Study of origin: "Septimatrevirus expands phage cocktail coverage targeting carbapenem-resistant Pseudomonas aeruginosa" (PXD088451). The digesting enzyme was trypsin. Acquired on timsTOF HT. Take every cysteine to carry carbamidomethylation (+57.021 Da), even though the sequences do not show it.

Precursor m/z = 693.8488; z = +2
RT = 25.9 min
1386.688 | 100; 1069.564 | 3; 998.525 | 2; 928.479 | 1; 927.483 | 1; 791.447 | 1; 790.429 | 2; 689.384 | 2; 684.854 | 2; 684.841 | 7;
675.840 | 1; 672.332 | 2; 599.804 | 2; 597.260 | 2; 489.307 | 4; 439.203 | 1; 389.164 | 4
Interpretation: TSEAAHTAELQTK (0.99)
Theoretical neutral mass: 1385.6787 Da
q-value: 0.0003
Observed mass: 1385.683 Da
Residues the ladder does not order: T1-S2, A8-E9, L10-K13
Marked peaks: y4 489.307; y6 689.384; y7 790.429; y8 927.483; y9 998.525; y10 1069.564; y11^2+ 599.804; b4 389.164; b6 597.260; precursor-H2O^2+ 684.841; precursor 1386.688; y8 iso1 928.479